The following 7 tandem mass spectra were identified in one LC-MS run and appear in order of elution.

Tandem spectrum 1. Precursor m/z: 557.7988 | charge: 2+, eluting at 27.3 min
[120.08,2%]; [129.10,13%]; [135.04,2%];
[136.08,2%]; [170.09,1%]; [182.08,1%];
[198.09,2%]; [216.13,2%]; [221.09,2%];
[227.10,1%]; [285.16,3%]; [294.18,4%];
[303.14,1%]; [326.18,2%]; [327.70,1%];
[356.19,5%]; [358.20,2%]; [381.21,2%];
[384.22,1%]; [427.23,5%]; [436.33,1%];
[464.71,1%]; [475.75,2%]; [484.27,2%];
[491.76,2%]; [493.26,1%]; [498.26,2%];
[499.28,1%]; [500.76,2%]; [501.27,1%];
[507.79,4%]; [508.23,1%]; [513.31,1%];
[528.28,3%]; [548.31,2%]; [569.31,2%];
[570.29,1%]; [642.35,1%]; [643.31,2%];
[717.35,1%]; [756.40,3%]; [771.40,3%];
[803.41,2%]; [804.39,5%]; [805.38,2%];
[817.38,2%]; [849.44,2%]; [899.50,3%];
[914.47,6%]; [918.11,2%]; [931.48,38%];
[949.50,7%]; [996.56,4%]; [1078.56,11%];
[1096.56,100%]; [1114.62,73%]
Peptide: QSKKDFSKF (confident, 99%)
Backbone bonds with an ion: 6 of 8
Protein: Protein lifeguard 4 (TMBIM4, Q9HC24)
Residues: 144-152
Fragment assignments:
294.18: y2
381.21: y3
528.28: y4
643.31: y5
771.40: y6
899.50: y7
198.09: b2-H2O
326.18: b3-H2O
569.31: b5-H2O
570.29: b5-NH3
285.16: b5-H2O^2
717.35: b6-NH3
803.41: b7-H2O
804.39: b7-NH3
120.08: imm F

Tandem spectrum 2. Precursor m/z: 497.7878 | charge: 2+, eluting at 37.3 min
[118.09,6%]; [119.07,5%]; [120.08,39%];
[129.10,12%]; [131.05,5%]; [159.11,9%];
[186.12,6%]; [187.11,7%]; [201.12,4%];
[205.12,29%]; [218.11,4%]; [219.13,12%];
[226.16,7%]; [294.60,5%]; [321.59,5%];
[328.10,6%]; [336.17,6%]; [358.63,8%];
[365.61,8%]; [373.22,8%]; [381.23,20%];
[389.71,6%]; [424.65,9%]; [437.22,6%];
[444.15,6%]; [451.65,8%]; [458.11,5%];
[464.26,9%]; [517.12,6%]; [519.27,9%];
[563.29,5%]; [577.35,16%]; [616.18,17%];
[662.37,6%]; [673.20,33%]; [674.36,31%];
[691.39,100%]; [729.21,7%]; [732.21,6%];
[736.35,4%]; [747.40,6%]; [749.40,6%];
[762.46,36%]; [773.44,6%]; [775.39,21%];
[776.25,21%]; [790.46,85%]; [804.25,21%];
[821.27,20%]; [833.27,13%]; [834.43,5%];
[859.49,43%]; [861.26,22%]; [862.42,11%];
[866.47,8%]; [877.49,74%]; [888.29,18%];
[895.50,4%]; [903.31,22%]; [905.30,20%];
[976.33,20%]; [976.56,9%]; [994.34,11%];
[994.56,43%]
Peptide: KPTHINVSV (confident, 99%)
Backbone bonds with an ion: 7 of 8
Protein: Immunoglobulin alpha-2 heavy chain (P0DOX2)
Residues: 437-445
Fragment assignments:
118.09: y1
205.12: y2
866.47: y8
226.16: b2
464.26: b4
577.35: b5
691.39: b6
790.46: b7
877.49: b8
187.11: y2-H2O
674.36: b6-NH3
773.44: b7-NH3
859.49: b8-H2O
762.46: a7
994.56: precursor
336.17: int(PTH)
563.29: int(PTHIN)
662.37: int(PTHINV)

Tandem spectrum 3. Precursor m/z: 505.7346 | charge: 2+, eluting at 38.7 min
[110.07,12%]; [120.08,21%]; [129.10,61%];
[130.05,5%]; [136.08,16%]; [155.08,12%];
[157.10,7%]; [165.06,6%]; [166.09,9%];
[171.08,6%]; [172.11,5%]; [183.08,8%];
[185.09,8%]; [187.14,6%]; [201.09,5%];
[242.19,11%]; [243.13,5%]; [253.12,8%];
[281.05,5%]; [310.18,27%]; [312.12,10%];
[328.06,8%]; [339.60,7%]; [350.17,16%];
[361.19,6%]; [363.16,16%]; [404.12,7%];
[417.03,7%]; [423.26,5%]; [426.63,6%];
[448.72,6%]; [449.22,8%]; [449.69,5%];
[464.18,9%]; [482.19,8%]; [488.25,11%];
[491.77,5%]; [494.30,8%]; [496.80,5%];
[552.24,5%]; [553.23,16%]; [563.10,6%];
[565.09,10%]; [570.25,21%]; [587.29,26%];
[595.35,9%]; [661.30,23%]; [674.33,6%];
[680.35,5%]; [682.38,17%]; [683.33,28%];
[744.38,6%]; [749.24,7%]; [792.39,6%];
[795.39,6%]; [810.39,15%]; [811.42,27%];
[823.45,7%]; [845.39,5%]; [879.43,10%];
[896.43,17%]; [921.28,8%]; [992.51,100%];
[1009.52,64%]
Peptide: MSKDAQPSF (fairly confident, 90%)
Backbone bonds with an ion: 5 of 8
Protein: DNA replication licensing factor MCM3 (MCM3, P25205)
Residues: 268-276
Fragment assignments:
166.09: y1
253.12: y2
350.17: y3
792.39: y7
879.43: y8
661.30: b6
845.39: b8
120.08: imm F

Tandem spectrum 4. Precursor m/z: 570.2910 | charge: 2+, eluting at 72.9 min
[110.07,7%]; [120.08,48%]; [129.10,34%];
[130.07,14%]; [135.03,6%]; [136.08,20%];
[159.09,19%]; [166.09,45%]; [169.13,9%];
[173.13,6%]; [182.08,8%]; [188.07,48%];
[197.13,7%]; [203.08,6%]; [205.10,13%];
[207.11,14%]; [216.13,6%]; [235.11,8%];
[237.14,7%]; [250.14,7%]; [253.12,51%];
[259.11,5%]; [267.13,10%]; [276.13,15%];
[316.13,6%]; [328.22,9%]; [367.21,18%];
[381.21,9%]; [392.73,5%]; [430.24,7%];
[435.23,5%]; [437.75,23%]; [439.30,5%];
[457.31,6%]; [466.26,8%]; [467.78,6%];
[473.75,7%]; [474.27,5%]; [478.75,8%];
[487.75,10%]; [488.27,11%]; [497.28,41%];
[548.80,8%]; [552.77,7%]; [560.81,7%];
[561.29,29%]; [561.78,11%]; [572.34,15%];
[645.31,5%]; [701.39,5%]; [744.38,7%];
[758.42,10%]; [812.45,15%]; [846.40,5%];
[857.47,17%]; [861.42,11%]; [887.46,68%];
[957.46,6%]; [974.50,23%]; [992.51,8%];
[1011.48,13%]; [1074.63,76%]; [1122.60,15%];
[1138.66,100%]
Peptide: KSKLDWESF (confident, 99%)
Backbone bonds with an ion: 7 of 8
Protein: Craniofacial development protein 1 (CFDP1, Q9UEE9)
Residues: 243-251
Fragment assignments:
166.09: y1
253.12: y2
1011.48: y8
216.13: b2
457.31: b4
572.34: b5
758.42: b6
887.46: b7
974.50: b8
487.75: b8^2
235.11: y2-H2O
439.30: b4-H2O
435.23: b7-H2O^2
478.75: b8-H2O^2
561.29: precursor-H2O^2
561.78: precursor-NH3^2
120.08: imm F
159.09: imm W

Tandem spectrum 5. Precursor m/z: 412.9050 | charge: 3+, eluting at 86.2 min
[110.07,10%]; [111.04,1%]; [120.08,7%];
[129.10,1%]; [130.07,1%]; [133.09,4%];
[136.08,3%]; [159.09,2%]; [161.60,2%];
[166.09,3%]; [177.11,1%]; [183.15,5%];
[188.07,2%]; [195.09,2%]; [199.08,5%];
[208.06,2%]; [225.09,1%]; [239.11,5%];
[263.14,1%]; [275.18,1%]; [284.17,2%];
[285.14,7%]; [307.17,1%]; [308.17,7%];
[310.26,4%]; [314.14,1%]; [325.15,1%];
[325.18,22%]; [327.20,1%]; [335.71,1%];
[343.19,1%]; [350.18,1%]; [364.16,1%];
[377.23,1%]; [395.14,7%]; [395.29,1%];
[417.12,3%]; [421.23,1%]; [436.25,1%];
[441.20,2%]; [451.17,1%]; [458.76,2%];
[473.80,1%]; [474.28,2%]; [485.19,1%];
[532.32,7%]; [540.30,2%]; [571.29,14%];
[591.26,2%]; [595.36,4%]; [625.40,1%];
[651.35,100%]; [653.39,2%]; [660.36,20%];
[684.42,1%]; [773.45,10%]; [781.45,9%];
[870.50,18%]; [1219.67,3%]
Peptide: KTHPLWRLW (confident, 99%)
Backbone bonds with an ion: 4 of 8
Protein: Interleukin-21 receptor (IL21R, Q9HBE5)
Residues: 256-264
Fragment assignments:
474.28: y3
660.36: y4
773.45: y5
870.50: y6
350.18: b3-NH3
110.07: imm H
159.09: imm W

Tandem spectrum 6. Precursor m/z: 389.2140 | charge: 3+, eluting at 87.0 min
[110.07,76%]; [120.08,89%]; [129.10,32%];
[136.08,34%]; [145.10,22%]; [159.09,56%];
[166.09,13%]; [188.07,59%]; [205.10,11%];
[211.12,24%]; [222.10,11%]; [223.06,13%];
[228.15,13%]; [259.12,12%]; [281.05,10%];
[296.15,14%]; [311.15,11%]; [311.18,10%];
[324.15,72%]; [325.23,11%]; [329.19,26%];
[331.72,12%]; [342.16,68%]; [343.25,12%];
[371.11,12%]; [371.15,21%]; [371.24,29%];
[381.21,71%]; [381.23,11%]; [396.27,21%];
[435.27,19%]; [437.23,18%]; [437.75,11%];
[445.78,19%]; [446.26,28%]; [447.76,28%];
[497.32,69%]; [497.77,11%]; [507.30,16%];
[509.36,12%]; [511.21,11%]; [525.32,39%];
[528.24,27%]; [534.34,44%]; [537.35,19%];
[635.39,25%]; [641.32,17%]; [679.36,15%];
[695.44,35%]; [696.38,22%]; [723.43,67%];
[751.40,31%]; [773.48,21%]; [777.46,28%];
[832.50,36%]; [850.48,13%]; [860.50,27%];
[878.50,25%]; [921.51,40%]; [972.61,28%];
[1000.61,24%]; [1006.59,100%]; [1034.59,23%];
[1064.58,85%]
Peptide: TARPVLWHW (confident, 99%)
Backbone bonds with an ion: 6 of 8
Protein: B-lymphocyte antigen CD19 (CD19, P15391)
Residues: 275-283
Fragment assignments:
205.10: y1
342.16: y2
528.24: y3
641.32: y4
1064.58: y8
329.19: b3
525.32: b5
324.15: y2-H2O
311.18: b3-H2O
507.30: b5-H2O
145.10: a2
497.32: a5
437.23: int(LWH)
110.07: imm H
159.09: imm W

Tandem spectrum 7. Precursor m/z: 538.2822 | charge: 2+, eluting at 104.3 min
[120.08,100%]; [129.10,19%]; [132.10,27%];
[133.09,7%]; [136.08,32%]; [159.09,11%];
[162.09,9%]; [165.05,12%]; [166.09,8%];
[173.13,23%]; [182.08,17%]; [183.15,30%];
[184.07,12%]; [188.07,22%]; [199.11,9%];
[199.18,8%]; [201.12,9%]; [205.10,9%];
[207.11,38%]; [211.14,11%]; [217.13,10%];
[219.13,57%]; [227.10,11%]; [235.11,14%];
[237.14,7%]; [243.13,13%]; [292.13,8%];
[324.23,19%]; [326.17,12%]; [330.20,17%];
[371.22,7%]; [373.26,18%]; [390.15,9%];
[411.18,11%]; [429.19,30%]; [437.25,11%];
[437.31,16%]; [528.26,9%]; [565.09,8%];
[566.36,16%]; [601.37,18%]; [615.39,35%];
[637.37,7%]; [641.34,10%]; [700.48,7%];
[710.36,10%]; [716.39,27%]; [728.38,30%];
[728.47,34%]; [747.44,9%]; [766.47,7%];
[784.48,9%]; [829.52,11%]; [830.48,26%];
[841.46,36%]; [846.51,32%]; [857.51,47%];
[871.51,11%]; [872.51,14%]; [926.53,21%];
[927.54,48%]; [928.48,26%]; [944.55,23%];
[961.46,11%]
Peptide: FSLSIVHSW (confident, 99%)
Backbone bonds with an ion: 8 of 8
Protein: Peroxisomal ATPase PEX1 (PEX1, O43933)
Residues: 499-507
Fragment assignments:
205.10: y1
292.13: y2
429.19: y3
528.26: y4
641.34: y5
728.38: y6
841.46: y7
928.48: y8
235.11: b2
411.18: y3-H2O
710.36: y6-H2O
207.11: a2
437.25: int(SIVH)
120.08: imm F
159.09: imm W

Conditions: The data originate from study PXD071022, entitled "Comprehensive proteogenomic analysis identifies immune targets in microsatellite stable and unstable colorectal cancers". Organism(s): Homo sapiens. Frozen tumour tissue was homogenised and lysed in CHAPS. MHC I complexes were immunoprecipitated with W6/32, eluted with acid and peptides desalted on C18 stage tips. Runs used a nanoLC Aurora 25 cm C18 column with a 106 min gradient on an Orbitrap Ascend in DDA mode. Experimental condition: material: primary tumor tissue (colon); clinical group: colorectal adenocarcinoma; extract: HLA class I peptides (W6/32 immunoprecipitation). Protease: none. The instrument was Orbitrap Ascend.